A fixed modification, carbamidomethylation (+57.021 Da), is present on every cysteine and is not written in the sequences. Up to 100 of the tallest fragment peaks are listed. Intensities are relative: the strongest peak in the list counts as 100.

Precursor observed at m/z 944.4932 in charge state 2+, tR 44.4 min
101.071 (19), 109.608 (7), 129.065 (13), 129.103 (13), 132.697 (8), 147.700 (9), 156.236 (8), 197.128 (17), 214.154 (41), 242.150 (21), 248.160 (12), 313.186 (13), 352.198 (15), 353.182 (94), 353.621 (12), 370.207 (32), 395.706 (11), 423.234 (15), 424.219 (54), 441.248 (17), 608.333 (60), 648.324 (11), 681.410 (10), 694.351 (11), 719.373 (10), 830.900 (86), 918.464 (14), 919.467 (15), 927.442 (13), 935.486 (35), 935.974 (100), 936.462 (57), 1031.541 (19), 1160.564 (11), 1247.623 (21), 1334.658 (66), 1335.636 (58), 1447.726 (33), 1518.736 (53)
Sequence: QLQALSSELAQARDETK (firm)
Formula: C78H134N24O30
Calculated monoisotopic mass: 1886.9698 Da
Precursor mass error: +1.1 ppm
Bonds covered: 10 of 16
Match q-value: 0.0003
Protein match: Radixin (RDX, P35241)
Location: 527-543
Species: Homo sapiens
Marked peaks:
935.974 → prec-NH3++
353.182 → b3-NH3
1334.658 → y12
424.219 → b4-NH3
214.154 → a2
935.486 → prec-H2O++
1447.726 → y13
370.207 → b3
1247.623 → y11
242.150 → b2
101.071 → a1
1031.541 → y9
441.248 → b4
352.198 → b3-H2O
919.467 → y8 13C
423.234 → b4-H2O
918.464 → y8
129.103 → y1-H2O
313.186 → internal LQA
248.160 → y2
648.324 → y5
719.373 → y6

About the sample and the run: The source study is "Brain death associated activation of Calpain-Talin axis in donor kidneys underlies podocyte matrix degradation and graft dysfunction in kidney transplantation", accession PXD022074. Sample species: Homo sapiens. Experimental condition: run type: fraction series; material: kidney cortex biopsy, pooled; fraction: gel slice 10. Proteolytic enzyme: trypsin. The spectra were recorded on Q Exactive HF.